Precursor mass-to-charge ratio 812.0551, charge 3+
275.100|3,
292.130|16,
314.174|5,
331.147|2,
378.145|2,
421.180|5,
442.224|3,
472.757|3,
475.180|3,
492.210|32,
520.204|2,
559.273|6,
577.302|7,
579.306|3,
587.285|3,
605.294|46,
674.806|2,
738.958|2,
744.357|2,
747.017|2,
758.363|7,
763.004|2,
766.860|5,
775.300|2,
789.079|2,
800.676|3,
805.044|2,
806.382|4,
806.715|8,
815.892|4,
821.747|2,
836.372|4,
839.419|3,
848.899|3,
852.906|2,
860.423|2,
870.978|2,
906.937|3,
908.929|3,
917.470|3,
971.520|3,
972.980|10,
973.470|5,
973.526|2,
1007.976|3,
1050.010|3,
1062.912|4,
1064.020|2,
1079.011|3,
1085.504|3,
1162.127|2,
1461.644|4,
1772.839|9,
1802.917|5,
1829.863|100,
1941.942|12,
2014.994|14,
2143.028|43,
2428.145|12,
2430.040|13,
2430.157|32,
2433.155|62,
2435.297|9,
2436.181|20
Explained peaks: 275.100 b2-NH3 | 292.130 b2 | 314.174 internal EAL | 475.180 b4-NH3 | 492.210 b4 | 577.302 a5 | 587.285 b5-H2O | 605.294 b5 | 806.382 parent-NH3+++ | 806.715 parent-NH3+++ M+1 | 1829.863 y18 | 2143.028 y21
Best match: YQEALPTVANSTGPH[+57.0215]AASC[+57.0215]FGAK (doubtful, 30%)

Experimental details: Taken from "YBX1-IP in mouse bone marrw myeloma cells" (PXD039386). In terms of species, the sample is from Mus musculus. The sample: material: bone marrow myeloma cells; treatment: immunoprecipitation with anti-YBX1 antibody; extract: YBX1 immunoprecipitate, in-gel trypsin digest. Proteins were cut into peptides with trypsin. Fragment spectra were generated by CID and measured on Q Exactive HF.